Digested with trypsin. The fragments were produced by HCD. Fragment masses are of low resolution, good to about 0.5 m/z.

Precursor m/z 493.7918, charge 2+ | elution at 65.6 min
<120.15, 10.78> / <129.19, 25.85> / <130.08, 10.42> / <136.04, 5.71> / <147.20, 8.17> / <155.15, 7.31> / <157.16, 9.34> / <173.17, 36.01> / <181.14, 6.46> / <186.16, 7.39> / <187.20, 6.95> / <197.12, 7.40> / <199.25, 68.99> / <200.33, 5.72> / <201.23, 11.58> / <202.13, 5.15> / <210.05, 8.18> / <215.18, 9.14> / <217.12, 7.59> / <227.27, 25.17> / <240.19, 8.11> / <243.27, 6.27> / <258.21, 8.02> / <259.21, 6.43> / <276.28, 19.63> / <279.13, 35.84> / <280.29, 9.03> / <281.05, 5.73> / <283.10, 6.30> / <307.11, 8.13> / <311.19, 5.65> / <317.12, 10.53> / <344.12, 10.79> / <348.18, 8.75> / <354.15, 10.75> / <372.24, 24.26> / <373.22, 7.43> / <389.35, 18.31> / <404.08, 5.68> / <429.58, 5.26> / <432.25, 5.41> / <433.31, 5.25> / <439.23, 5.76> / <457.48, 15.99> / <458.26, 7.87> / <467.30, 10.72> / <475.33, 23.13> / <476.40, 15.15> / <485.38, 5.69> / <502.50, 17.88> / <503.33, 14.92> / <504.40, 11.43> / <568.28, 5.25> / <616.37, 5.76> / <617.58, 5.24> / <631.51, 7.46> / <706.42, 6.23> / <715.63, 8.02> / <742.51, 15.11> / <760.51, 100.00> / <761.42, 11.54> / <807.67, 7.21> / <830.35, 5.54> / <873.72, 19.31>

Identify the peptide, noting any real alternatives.
LIEELIEK [almost certain]

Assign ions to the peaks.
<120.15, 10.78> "unknown" / <129.19, 25.85> "y(1)-H2O" / <130.08, 10.42> "unknown" / <136.04, 5.71> "unknown" / <147.20, 8.17> "y(1)" / <155.15, 7.31> "unknown" / <157.16, 9.34> "unknown" / <173.17, 36.01> "unknown" / <181.14, 6.46> "unknown" / <186.16, 7.39> "unknown" / <187.20, 6.95> "unknown" / <197.12, 7.40> "unknown" / <199.25, 68.99> "a(2)" / <200.33, 5.72> "unknown" / <201.23, 11.58> "unknown" / <202.13, 5.15> "unknown" / <210.05, 8.18> "unknown" / <215.18, 9.14> "unknown" / <217.12, 7.59> "unknown" / <227.27, 25.17> "b(2)" / <240.19, 8.11> "unknown" / <243.27, 6.27> "unknown" / <258.21, 8.02> "y(2)-H2O" / <259.21, 6.43> "unknown" / <276.28, 19.63> "y(2)" / <279.13, 35.84> "unknown" / <280.29, 9.03> "unknown" / <281.05, 5.73> "unknown" / <283.10, 6.30> "unknown" / <307.11, 8.13> "unknown" / <311.19, 5.65> "unknown" / <317.12, 10.53> "unknown" / <344.12, 10.79> "unknown" / <348.18, 8.75> "unknown" / <354.15, 10.75> "unknown" / <372.24, 24.26> "unknown" / <373.22, 7.43> "unknown" / <389.35, 18.31> "y(3)" / <404.08, 5.68> "unknown" / <429.58, 5.26> "unknown" / <432.25, 5.41> "unknown" / <433.31, 5.25> "unknown" / <439.23, 5.76> "unknown" / <457.48, 15.99> "unknown" / <458.26, 7.87> "unknown" / <467.30, 10.72> "b(4)-H2O" / <475.33, 23.13> "unknown" / <476.40, 15.15> "unknown" / <485.38, 5.69> "unknown" / <502.50, 17.88> "y(4)" / <503.33, 14.92> "unknown" / <504.40, 11.43> "unknown" / <568.28, 5.25> "unknown" / <616.37, 5.76> "unknown" / <617.58, 5.24> "unknown" / <631.51, 7.46> "y(5)" / <706.42, 6.23> "unknown" / <715.63, 8.02> "unknown" / <742.51, 15.11> "y(6)-H2O" / <760.51, 100.00> "y(6)" / <761.42, 11.54> "y(6) isotope" / <807.67, 7.21> "unknown" / <830.35, 5.54> "unknown" / <873.72, 19.31> "y(7)"